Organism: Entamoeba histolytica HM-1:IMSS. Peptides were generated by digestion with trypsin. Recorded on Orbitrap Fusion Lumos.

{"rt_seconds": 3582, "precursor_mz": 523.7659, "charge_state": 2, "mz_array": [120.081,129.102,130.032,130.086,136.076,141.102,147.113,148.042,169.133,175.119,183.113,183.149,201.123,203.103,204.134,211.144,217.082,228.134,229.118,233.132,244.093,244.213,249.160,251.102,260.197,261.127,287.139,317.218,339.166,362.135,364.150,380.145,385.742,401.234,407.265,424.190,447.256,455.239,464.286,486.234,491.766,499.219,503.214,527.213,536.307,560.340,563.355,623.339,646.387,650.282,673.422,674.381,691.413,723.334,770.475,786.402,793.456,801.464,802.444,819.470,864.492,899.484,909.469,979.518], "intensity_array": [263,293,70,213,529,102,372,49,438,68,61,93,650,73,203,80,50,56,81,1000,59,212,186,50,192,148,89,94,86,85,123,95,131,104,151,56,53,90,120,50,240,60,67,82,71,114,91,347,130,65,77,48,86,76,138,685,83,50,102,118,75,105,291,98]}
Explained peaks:
120.081	imm. F
129.102	y1-H2O
130.086	y1-NH3
136.076	imm. Y
147.113	y1
217.082	int SE
233.132	a2
251.102	int YS
260.197	y2
261.127	b2
362.135	int YSE-H2O
364.150	int SEF
380.145	int YSE
407.265	y3
424.190	b3
491.766	precursor-CH4SO(2+)
527.213	int YSEF
536.307	y4
623.339	y5
723.334	b6-CH4SO
786.402	y6
899.484	y7
Proposed peptides:
1. M(ox)IYSEFLK (almost certain)
Chemical formula: C49H75N9O14S; Error: +1.7 ppm; Explained intensity: 51%; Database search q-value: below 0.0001; From protein: Myosin heavy chain (EHI_110180, C4LU72); Location: 731-738; Residues whose order the peaks leave open: none
Likely co-fragmented peptide: DIQQVFIGK, 2+, precursor 524.30. Ions: y2 204.134, b2 229.118, y3 317.218, y4 464.286, y5 563.355, y6 691.413, y7 819.470